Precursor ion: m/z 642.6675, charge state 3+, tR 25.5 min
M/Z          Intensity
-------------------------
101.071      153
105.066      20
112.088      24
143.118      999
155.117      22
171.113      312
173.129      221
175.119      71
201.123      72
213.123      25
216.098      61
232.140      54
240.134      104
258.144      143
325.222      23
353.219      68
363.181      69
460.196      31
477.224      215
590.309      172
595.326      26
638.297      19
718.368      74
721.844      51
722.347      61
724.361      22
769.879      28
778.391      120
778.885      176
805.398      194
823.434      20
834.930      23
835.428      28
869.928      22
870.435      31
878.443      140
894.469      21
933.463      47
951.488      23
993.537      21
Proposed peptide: GLSILTH[Carbamidomethyl]DVQSQLNMGR 70%
Peak assignments: 143.118 [a2]; 171.113 [b2]; 173.129 [LS-CO internal]; 477.224 [y4]; 805.398 [y7]; 778.885 [y13 2+ iso1]; 590.309 [y5]; 101.071 [imm. Q]; 258.144 [b3]; 878.443 [y15 2+]; 778.391 [y13 2+]; 240.134 [b3-H2O]; 718.368 [y6]; 201.123 [LS internal]; 175.119 [y1]; 363.181 [y3]; 353.219 [b4-H2O]; 216.098 [QS internal]; 722.347 [y12 2+ iso1]; 232.140 [y2]; 721.844 [y12 2+]; 933.463 [y8]; 460.196 [y4-NH3]; 870.435 [y15-NH3 2+ iso1]; 769.879 [y13-NH3 2+]; 835.428 [y14 2+ iso1]; 112.088 [imm. R-NH3]; 834.930 [y14 2+]; 869.928 [y15-NH3 2+]; 993.537 [b9]; 894.469 [b8]

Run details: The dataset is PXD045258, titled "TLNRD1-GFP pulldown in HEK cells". The sample was obtained from Homo sapiens. The protein sample was treated with trypsin for digestion. Acquisition: HCD on Orbitrap Fusion Lumos.